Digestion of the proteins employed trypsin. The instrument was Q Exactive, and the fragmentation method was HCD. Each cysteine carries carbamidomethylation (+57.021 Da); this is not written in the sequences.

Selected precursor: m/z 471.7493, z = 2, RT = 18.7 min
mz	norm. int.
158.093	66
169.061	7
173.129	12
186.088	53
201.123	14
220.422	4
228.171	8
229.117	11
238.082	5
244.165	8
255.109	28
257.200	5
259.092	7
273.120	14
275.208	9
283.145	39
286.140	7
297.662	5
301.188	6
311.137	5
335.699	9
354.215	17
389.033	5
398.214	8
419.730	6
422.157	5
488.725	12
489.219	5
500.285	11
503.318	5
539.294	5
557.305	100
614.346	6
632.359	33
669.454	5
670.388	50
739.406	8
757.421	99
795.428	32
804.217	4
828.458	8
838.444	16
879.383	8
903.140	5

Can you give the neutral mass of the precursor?
941.484 Da, which is the difference m/z − 1.00728 multiplied by 2.

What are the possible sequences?
FYEEVKK [near certain]

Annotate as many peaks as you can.
y2 275.208 | y4 503.318 | y5 632.359 | y6 795.428 | y6++ 398.214 | b2 311.137 | y5-H2O 614.346 | a2 283.145